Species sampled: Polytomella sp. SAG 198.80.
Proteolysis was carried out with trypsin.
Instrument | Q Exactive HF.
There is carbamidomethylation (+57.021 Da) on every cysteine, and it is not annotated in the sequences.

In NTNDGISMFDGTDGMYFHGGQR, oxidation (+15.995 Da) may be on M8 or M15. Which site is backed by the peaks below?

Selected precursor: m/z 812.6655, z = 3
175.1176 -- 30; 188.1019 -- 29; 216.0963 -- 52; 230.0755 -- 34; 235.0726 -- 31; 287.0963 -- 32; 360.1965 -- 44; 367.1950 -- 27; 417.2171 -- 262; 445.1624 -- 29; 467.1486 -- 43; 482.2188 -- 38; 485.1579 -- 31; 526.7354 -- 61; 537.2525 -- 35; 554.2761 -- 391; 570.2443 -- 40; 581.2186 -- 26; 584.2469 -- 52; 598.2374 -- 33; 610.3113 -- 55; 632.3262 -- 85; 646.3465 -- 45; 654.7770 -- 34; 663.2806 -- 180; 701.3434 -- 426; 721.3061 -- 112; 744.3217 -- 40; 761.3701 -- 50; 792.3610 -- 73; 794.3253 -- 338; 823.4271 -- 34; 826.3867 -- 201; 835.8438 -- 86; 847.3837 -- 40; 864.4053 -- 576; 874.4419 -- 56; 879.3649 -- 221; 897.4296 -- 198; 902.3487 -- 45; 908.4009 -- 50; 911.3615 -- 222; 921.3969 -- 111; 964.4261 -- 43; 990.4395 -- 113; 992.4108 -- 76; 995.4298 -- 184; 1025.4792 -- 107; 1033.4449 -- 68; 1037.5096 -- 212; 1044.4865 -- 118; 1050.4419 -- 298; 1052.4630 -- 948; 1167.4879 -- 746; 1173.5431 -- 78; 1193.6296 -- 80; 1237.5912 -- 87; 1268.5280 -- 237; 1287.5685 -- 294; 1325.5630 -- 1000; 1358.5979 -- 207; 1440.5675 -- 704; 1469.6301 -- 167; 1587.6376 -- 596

The modified residue is M8: NTNDGISM[Oxidation]FDGTDGMYFHGGQR. What is seen for y9 at 1052.4630, y10 at 1167.4879 and y12 at 1325.5630 fits M8 and does not fit M15.

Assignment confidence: 0.99
Annotation:
y1: 175.12
y3: 360.20
y4: 417.22
y5: 554.28
y6: 701.34
y7: 864.41
y8: 995.43
y9: 1052.46
y9++: 526.74
y10: 1167.49
y10++: 584.25
y11: 1268.53
y12: 1325.56
y12++: 663.28
y13: 1440.57
y14: 1587.64
y14++: 794.33
y16++: 911.36
b2: 216.10
b4: 445.16
y5-NH3: 537.25
y7-NH3: 847.38
y12-NH3++: 654.78
y16-CH4SO++: 879.36
y16-H2O++: 902.35
b5-NH3: 485.16
b6-NH3: 598.24
a2: 188.10
int. ND: 230.08
int. SM[Oxidation]: 235.07
int. NDG: 287.10